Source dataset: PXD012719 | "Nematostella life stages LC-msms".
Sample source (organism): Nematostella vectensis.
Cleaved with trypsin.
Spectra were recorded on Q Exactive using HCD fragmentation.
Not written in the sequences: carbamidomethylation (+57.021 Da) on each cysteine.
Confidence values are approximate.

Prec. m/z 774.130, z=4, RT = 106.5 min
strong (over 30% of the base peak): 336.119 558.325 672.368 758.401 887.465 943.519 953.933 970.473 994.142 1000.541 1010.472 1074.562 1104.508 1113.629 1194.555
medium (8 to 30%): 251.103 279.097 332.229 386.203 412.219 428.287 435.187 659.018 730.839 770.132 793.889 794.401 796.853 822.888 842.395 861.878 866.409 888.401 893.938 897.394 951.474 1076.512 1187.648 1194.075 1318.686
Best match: IASNIAHDEGWLAEHMMIMGLTNPEGKK (prob. 99%)
Modified residues: none; Elemental formula: C134H213N37O41S3; Intensity explained: 56%; Protein: phosphoenolpyruvate carboxykinase (GTP) (NEMVEDRAFT_v1g166166, A7S416)
Assigned peaks:
558.325 y(5)
943.519 y(9)
953.933 b(17)²⁺
1010.472 b(18)²⁺
1074.562 y(10)
970.473 y(26)³⁺
994.142 y(27)³⁺
1194.555 b(11)
1104.508 b(20)²⁺
672.368 y(6)
822.888 b(15)²⁺
412.219 int. PEGK
386.203 b(4)
1318.686 y(12)
332.229 y(3)
1187.648 y(11)
893.938 y(16)²⁺
793.889 y(14)²⁺
1194.075 y(21)²⁺
Further peaks fit a co-eluting peptide: DYGVLLEDQGVALR (2+, m/z 774.41): b(2) 279.097, b(3) 336.119, b(4) 435.187, y(8) 887.465, y(9) 1000.541, y(10) 1113.629